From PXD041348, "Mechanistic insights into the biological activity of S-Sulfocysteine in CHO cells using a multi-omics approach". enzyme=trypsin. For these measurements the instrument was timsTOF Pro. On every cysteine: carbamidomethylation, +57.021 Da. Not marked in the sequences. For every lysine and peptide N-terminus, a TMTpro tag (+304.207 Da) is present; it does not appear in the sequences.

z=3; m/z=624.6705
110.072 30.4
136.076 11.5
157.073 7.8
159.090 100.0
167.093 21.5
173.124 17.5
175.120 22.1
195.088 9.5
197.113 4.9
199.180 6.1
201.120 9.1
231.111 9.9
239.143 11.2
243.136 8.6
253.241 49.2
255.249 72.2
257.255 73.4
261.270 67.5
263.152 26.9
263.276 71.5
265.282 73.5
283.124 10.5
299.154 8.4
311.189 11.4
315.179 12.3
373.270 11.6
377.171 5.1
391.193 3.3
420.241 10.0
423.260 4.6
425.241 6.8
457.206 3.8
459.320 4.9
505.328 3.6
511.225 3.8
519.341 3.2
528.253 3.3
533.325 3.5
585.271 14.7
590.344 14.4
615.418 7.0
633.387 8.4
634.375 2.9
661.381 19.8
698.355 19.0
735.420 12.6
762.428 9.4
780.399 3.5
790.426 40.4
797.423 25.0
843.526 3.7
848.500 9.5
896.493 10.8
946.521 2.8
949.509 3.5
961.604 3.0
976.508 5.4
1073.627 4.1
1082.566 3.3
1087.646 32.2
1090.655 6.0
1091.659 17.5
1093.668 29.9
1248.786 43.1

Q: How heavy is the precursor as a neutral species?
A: 1870.990 Da, from (m/z − 1.00728) × 3.

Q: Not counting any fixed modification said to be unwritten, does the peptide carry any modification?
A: No, none to report.

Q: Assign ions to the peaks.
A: 175.12 [y1 +R], 391.19 [y3 +SE], 528.25 [y4 +H], 585.27 [y5 +G], 698.36 [y6 +L], 797.42 [y7 +V], 896.49 [y8 +V], 1082.57 [y9 +W], 420.24 [b1 +D], 533.33 [b2 +L], 590.34 [b3 +G], 661.38 [b4 +A], 790.43 [b5 +E], 976.51 [b6 +W], 511.23 [y4-NH3], 780.40 [y7-NH3], 505.33 [a2], 633.39 [a4], 762.43 [a5], 110.07 [H immonium], 159.09 [W immonium]

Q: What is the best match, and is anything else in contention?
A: DLGAEWVVLGHSER (prob. 0.99)